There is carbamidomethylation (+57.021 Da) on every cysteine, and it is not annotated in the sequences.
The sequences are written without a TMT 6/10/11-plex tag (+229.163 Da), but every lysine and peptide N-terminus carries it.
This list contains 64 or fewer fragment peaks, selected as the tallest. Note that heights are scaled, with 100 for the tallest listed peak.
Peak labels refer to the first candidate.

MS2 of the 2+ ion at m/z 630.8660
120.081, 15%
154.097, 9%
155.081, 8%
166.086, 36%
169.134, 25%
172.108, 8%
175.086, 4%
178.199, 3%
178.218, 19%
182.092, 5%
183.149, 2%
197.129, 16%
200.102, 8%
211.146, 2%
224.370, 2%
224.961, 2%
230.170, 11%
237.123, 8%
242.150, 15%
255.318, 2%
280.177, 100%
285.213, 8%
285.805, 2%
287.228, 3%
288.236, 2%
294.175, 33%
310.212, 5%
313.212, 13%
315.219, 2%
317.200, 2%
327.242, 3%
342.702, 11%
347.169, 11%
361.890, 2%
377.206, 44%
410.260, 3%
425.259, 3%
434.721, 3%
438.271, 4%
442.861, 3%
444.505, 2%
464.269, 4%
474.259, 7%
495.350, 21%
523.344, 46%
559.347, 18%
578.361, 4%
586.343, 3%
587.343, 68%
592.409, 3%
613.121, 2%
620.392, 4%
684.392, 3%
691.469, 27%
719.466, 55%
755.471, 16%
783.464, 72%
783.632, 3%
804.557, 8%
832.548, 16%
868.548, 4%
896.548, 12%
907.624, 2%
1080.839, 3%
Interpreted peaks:
mz,ion
166.09,y_1 +F
237.12,y_2 +A
377.21,b_1 +M(ox)
474.26,b_2 +P
587.34,b_3 +I
684.39,b_4 +P
783.46,b_5 +V
896.55,b_6 +I
347.17,y_3-H2O
410.26,b_2-CH4SO
523.34,b_3-CH4SO
719.47,b_5-CH4SO
832.55,b_6-CH4SO
559.35,a_3
755.47,a_5
868.55,a_6
310.21,int(IPV)
438.27,int(PVIQ)
120.08,F immonium
230.17,intact tag
ID: M(ox)PIPVIQAF
How sure: 99%
Lower-ranked matches: none found
Mass error: +1.9 ppm
Explained intensity: 53%
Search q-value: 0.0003
Source protein: Fumarate hydratase, mitochondrial (Fh, P97807)
Species: Mus musculus
Cleavage: one end was not made by the enzyme
Residues whose order the peaks leave open: none

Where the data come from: The specimen is from Mus musculus. Sample details: run type: fraction series; material: tibialis anterior muscle. enzyme=trypsin. Fragmentation by HCD; spectra measured on LTQ Orbitrap Elite.